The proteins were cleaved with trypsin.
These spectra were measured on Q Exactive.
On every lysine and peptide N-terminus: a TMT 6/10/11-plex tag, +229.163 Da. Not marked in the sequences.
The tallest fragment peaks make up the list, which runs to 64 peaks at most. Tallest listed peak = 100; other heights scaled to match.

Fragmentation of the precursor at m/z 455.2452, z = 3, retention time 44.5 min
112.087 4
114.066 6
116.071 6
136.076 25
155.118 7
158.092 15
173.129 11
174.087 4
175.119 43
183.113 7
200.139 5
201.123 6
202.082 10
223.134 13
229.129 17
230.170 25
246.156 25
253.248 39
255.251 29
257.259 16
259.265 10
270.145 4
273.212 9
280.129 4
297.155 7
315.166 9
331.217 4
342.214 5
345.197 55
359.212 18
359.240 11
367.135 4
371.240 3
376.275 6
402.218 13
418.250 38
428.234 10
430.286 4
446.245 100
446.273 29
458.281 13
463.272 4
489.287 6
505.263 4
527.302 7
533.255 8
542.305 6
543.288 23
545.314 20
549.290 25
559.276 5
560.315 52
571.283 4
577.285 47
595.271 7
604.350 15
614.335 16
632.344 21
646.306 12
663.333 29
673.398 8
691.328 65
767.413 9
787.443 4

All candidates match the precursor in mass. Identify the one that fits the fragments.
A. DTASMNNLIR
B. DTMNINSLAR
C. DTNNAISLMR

Select B (DTMNINSLAR).

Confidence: confident, 99%
Identified fragments: 175.119 [y1+], 246.156 [y2+], 359.240 [y3+], 446.273 [y4+], 560.315 [y5+], 673.398 [y6+], 787.443 [y7+], 345.197 [b1+], 446.245 [b2+], 577.285 [b3+], 691.328 [b4+], 158.092 [y1-NH3+], 229.129 [y2-NH3+], 342.214 [y3-NH3+], 542.305 [y5-H2O+], 543.288 [y5-NH3+], 428.234 [b2-H2O+], 559.276 [b3-H2O+], 418.250 [a2+], 549.290 [a3+], 663.333 [a4+], 173.129 [internal-SL-CO], 174.087 [internal-NS-CO], 183.113 [internal-SL-H2O], 201.123 [internal-SL], 202.082 [internal-NS], 297.155 [internal-INS-H2O], 315.166 [internal-INS], 112.087 [immonium R-NH3], 230.170 [tag ion]